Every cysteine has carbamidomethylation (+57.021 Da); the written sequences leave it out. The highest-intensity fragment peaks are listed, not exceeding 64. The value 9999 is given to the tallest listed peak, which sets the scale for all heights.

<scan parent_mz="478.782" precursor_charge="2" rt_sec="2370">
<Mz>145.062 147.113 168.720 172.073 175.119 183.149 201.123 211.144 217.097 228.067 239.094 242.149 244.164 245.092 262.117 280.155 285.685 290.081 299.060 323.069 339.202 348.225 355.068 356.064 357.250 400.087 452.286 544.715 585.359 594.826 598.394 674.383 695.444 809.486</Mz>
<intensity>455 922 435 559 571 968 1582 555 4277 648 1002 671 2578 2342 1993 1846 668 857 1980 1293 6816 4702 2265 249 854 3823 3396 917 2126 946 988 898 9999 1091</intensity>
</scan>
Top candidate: FNPLQIPK
ID confidence: 0.99
PTMs: none
Chemical formula: C46H73N11O11
Cleavages seen: 6 of 7
Precursor neutral mass: 955.549 Da
Order not shown by the fragments: L4-Q5
Interpreted peaks:
147.113	y1
244.164	y2
245.092	b2-NH3
262.117	b2
339.202	internal-PLQ
348.225	y6++
357.250	y3
452.286	internal-PLQI
598.394	y5
695.444	y6
809.486	y7

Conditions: The sample originates from Arabidopsis thaliana. Protein digestion was performed with trypsin.